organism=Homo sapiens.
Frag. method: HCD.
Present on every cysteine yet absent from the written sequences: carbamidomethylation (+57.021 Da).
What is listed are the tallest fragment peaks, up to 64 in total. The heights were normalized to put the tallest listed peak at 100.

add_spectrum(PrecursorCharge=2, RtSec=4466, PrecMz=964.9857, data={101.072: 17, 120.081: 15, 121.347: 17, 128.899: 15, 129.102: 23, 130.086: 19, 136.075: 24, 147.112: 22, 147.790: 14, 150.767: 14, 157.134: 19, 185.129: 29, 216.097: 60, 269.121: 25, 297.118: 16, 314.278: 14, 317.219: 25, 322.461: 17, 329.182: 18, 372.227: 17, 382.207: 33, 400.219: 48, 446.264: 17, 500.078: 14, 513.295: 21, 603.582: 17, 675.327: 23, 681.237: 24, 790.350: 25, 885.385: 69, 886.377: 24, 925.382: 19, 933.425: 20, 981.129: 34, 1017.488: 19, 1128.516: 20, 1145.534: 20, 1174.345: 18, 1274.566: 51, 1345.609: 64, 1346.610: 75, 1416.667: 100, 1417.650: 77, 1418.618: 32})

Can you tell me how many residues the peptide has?
It has 18 residues.

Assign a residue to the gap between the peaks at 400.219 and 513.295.
Taking the difference yields 113.076, in agreement with leucine or isoleucine (L/I), residue mass 113.084.

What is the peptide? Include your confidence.
* LASQIAAEQNLDNDEGLK | 0.99

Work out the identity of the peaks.
immonium Q = 101.07, y1-H2O = 129.10, y1-NH3 = 130.09, y1 = 147.11, a2 = 157.13, b2 = 185.13, int. SQ = 216.10, y3 = 317.22, int. SQI = 329.18, b4-H2O = 382.21, b4 = 400.22, y4 = 446.26, b5 = 513.30, y6 = 675.33, y7 = 790.35, y9 = 1017.49, y10-NH3 = 1128.52, y10 = 1145.53, y11 = 1274.57, y12 = 1345.61, y12+i = 1346.61, y13 = 1416.67

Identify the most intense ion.
You are looking at y13 at m/z 1416.667, which corresponds to the last 13 residues (AAEQNLDNDEGLK), charge 1+.